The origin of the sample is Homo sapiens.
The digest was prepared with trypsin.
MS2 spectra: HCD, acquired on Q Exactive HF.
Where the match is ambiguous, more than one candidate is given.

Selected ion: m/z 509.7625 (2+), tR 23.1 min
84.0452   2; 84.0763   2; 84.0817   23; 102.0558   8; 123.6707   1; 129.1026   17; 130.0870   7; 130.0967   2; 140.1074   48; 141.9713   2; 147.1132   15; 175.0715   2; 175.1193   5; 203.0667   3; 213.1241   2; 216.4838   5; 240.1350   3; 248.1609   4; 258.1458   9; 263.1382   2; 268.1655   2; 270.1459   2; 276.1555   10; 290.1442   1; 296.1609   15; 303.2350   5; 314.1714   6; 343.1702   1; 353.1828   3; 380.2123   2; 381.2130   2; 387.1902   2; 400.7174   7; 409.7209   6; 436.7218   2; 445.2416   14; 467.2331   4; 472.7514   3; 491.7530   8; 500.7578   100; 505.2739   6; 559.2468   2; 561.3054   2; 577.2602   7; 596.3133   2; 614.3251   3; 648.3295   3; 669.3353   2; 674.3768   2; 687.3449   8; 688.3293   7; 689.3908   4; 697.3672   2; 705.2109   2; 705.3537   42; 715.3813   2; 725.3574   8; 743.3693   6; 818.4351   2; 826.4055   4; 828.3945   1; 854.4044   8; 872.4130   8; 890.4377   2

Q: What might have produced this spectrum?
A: EK[Propionyl]GSREEK [90%]

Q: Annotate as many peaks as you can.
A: y1 = 147.1132 | y2 = 276.1555 | y4 = 561.3054 | y5 = 648.3295 | y6 = 705.3537 | y6 2+ = 353.1828 | y7 2+ = 445.2416 | b2 = 314.1714 | b5 = 614.3251 | b6 = 743.3693 | b7 = 872.4130 | y1-H2O = 129.1026 | y1-NH3 = 130.0870 | y2-H2O = 258.1458 | y3-H2O = 387.1902 | y6-H2O = 687.3449 | y6-NH3 = 688.3293 | b2-H2O = 296.1609 | b5-H2O = 596.3133 | b6-H2O = 725.3574 | b7-H2O = 854.4044 | a1 = 102.0558 | precursor-H2O 2+ = 500.7578 | imm(E-H2O) = 84.0452 | imm(K-NH3) = 84.0817

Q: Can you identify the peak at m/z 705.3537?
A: m/z 705.3537 is due to y6, that is, the last 6 residues (GSREEK), charge 1+.

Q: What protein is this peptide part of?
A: Elongation factor 1-gamma (EEF1G, P26641), residues 234 to 241.